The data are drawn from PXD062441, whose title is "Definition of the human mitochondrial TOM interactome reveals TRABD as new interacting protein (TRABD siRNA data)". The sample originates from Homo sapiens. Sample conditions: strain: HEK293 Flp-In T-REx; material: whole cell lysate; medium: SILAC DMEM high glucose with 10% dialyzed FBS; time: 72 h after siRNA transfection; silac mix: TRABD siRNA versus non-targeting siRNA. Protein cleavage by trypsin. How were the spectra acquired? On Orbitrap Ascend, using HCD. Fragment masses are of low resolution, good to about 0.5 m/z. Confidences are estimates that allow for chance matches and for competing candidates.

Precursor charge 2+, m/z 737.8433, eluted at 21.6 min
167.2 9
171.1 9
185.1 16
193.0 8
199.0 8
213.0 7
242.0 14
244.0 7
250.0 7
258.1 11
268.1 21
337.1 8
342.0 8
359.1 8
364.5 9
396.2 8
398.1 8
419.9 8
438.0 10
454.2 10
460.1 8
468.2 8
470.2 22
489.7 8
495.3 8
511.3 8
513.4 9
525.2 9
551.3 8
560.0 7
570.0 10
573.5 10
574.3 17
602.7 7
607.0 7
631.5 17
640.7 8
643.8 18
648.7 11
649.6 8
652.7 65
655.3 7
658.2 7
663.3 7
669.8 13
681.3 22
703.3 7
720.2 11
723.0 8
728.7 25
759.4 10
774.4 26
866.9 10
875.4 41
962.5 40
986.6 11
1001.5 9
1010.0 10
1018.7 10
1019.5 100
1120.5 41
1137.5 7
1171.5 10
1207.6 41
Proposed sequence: LGPSTGSTAETQC[+57.0215]R[+10.0083]
Assignment confidence: 99%
Close rivals: none in contention
Elemental formula: C51[13C]6H97N15[15N]4O24S; Theoretical neutral mass: 1473.6757 Da; Precursor mass error: -2.5 ppm; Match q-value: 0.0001; Protein match: Zinc finger CCCH domain-containing protein 13 (ZC3H13, Q5T200); Protein positions: 30-43; Protein's organism: Homo sapiens; Precursor neutral mass: 1473.672 Da; Stretches of unproven order: T11-C13
Fragment matches: 167.2: y1-H2O | 171.1: b2 | 185.1: y1 | 268.1: b3 | 337.1: b4-H2O | 495.3: b6-H2O | 513.4: b6 | 574.3: y4 | 643.8: y12-H2O++ | 652.7: y12++ | 681.3: y13++ | 703.3: y5 | 728.7: p-H2O++ | 774.4: y6 | 875.4: y7 | 962.5: y8 | 1001.5: y9-H2O | 1019.5: y9 | 1120.5: y10 | 1207.6: y11